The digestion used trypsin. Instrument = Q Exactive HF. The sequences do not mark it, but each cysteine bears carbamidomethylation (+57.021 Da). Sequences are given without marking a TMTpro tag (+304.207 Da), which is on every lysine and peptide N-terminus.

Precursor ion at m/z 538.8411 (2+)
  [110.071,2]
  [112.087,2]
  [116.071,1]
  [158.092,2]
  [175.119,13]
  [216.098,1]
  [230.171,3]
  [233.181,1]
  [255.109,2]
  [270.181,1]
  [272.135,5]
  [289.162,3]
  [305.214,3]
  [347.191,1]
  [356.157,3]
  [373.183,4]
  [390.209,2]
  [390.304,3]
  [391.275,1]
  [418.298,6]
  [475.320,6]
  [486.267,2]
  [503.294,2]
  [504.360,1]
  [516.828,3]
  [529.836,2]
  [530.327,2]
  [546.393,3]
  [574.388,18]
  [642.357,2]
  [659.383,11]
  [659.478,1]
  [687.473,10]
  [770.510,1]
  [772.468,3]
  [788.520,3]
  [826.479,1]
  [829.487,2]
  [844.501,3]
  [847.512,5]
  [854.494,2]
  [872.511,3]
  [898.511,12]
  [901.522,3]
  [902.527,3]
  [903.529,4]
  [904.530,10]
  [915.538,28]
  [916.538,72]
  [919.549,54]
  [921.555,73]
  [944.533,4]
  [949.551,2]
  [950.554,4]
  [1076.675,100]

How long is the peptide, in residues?
The peptide has 7 residues.

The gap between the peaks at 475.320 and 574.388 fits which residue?
For a gap of 99.068, the match is valine (V), with residue mass 99.068.

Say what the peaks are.
1076.675: prec; 574.388: b3; 175.119: y1; 659.383: y6; 687.473: b4; 475.320: b2; 418.298: b1; 272.135: y2-NH3; 373.183: y3-NH3; 305.214: tag ion; 390.304: a1; 546.393: a3; 788.520: b5; 289.162: y2; 158.092: y1-NH3; 112.087: Imm-R-NH3; 530.327: prec-NH3++; 503.294: y4; 390.209: y3; 529.836: prec-H2O++; 486.267: y4-NH3; 642.357: y6-NH3; 770.510: b5-H2O; 659.478: a4

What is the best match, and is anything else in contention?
{"IGVITNR": "almost certain, 99%"}

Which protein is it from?
Small ribosomal subunit protein eS4 (Rps4x, P62703), residues 192 to 198.